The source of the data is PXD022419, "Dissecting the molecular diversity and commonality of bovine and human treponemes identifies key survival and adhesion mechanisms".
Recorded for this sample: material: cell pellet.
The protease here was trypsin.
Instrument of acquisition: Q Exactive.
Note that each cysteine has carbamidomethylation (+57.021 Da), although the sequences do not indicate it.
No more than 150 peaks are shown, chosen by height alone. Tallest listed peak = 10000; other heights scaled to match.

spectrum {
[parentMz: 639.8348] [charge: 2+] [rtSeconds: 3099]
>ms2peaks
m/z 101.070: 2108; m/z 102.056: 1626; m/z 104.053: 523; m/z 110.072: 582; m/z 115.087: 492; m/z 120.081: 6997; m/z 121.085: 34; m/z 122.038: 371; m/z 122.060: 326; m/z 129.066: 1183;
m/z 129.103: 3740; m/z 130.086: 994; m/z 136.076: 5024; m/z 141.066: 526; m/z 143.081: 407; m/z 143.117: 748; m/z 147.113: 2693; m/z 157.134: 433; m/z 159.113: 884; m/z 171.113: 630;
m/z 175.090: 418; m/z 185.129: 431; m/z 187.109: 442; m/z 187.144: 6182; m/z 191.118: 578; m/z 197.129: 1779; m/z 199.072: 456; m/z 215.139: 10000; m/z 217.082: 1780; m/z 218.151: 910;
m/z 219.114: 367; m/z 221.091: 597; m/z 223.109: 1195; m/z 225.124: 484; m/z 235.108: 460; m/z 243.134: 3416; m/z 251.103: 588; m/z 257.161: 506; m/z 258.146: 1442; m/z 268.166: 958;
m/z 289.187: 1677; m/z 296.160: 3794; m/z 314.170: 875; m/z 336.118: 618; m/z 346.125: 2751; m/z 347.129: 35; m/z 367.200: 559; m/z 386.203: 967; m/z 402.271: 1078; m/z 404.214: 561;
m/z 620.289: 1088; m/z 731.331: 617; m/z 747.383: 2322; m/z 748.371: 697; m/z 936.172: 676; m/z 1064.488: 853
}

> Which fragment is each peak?
215.139 a2, 120.081 imm. F, 296.160 b3-18, 129.103 y1-18, 243.134 b2, 346.125 int. SEE, 147.113 y1, 747.383 y7, 217.082 int. SE, 289.187 y3, 102.056 a1, 402.271 y4, 130.086 y1-17, 218.151 y2, 314.170 b3, 191.118 int. AF-28, 367.200 b4-18, 115.087 int. AA-28, 225.124 b2-18, 235.108 int. FS, 199.072 int. SE-18, 157.134 int. LA-28, 185.129 int. LA, 143.081 int. AA, 219.114 int. AF, 347.129 int. SEE M+1, 121.085 imm. F M+1

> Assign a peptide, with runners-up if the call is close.
  ELAAFSEELAAK | near certain, 99%